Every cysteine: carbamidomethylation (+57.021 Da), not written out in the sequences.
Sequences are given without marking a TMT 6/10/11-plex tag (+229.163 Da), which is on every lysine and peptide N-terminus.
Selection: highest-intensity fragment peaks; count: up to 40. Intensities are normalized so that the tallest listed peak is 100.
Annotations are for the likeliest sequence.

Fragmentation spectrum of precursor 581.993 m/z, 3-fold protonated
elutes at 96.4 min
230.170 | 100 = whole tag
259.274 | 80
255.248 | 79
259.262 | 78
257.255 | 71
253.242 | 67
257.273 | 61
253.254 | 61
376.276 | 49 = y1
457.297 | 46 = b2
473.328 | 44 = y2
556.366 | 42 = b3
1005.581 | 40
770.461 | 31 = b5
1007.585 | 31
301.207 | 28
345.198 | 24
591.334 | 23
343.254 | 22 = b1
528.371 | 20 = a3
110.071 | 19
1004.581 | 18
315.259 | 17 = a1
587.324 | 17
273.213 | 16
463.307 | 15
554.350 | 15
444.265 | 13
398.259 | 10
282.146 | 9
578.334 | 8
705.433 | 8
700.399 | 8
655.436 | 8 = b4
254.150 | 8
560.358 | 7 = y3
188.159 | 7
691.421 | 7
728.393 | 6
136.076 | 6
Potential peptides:
1. INVVDANDNSPK 0.99
Molecular formula: C69[13C]8H128N18[15N]2O25
Explained intensity: 32%
Neutral mass: 1742.957 Da
Order not shown by the fragments: A6-N9

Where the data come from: Derived from Mytilus galloprovincialis. Sample details: material: oocytes; multiplexed conditions: seawater control, DMSO 1.5 M, ethylene glycol 1.5 M, each cryoprotectant with flash freezing or monitored slow freezing; fraction: 4. Peptides were generated by digestion with trypsin. Mass spectrometer used: LTQ Orbitrap Elite.